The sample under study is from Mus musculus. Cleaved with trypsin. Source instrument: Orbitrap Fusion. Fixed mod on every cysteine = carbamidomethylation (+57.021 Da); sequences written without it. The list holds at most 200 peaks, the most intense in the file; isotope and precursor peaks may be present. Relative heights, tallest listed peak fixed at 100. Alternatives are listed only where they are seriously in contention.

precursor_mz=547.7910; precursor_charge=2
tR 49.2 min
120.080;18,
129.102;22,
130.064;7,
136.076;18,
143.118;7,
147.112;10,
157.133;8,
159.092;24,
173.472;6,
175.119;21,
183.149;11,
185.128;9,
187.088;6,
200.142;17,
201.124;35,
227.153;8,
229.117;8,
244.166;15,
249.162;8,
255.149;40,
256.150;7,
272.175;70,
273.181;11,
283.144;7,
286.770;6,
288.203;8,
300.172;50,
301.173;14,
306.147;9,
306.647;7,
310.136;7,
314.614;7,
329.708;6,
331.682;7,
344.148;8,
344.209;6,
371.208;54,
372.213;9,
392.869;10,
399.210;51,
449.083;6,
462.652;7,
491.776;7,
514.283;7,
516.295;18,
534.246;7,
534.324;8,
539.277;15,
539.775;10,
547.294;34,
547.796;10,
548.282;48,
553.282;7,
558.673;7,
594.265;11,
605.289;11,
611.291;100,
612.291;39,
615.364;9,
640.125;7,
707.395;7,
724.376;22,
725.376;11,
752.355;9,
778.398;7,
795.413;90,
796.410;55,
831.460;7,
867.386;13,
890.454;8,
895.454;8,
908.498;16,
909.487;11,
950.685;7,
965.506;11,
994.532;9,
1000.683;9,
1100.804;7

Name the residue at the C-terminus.
R = arginine.

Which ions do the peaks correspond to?
175.119 [y1+]; 399.210 [y3+]; 611.291 [y5+]; 306.147 [y5++]; 724.376 [y6+]; 795.413 [y7+]; 908.498 [y8+]; 300.172 [b2+]; 371.208 [b3+]; 594.265 [y5-NH3+]; 272.175 [a2+]; 539.277 [prec-NH3++]; 547.796 [prec++]; 157.133 [internal-LA-CO]; 185.128 [internal-LA]; 159.092 [imm. W]; 273.181 [a2+ isotope]; 301.173 [b2+ isotope]; 306.647 [y5++ isotope]; 372.213 [b3+ isotope]; 539.775 [prec-NH3++ isotope]; 612.291 [y5+ isotope]; 725.376 [y6+ isotope]; 796.410 [y7+ isotope]

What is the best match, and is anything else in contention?
WLAIPDHSR (confident)
Likely also present: DLDFANDASK [z=2] - 147.112 [y1+]; 229.117 [b2+]; 344.148 [b3+]; 605.289 [y6+]; 752.355 [y7+]; 867.386 [y8+]